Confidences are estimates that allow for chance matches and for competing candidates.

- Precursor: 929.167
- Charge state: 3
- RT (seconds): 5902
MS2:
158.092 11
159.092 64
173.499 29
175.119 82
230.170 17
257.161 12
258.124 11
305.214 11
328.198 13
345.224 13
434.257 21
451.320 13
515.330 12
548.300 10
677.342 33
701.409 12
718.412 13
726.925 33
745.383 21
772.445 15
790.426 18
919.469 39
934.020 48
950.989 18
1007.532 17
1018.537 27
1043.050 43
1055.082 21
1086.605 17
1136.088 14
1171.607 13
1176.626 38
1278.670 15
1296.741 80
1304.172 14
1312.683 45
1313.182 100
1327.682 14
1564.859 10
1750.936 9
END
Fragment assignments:
mz,ion
175.119,y1 +R
345.224,y3 +AV
515.330,y5 +AV
701.409,y6 +W
772.445,y7 +A
1086.605,y10 +SNL
1296.741,y12 +PL
726.925,y13^2 +R
934.020,y16^2 +VWE
1055.082,y18^2 +IE
1176.626,y20^2 +NE
434.257,b1 +[TMTpro]-E
548.300,b2 +N
677.342,b3 +E
790.426,b4 +I
919.469,b5 +E
1018.537,b6 +V
745.383,b9^2 +WER
950.989,b13^2
1007.532,b14^2 +L
1043.050,b15^2 +A
1136.088,b16^2 +W
1171.607,b17^2 +A
158.092,y1-NH3
257.161,y2-NH3
328.198,y3-NH3
718.412,y13-NH3^2
1564.859,y14-NH3
1750.936,y15-NH3
258.124,int. AW
159.092,imm(W)
305.214,whole tag
Putative peptide: [TMTpro]-ENEIEVWERPLSNLAWAVAVR
Posterior probability: 0.99
Other contenders: -
Mods: a TMTpro tag on the N-terminus; Matched intensity: 76%; Backbone bonds with an ion: 16 of 20; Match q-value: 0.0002; Source protein: Alpha-galactosidase (Gla, A0ABK0LNX9); Residues: 336-356; Neutral mass: 2784.479 Da; Residues whose order the peaks leave open: W7-E8, P10-L11, S12-N13, A19-V20

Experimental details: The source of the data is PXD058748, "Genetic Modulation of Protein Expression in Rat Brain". The sample was prepared from Rattus norvegicus. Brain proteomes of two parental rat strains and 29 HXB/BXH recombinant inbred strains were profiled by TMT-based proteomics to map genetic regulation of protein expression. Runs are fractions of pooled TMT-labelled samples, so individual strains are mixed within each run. Proteins were digested with trypsin. Fragmentation: HCD; instrument: Orbitrap Fusion.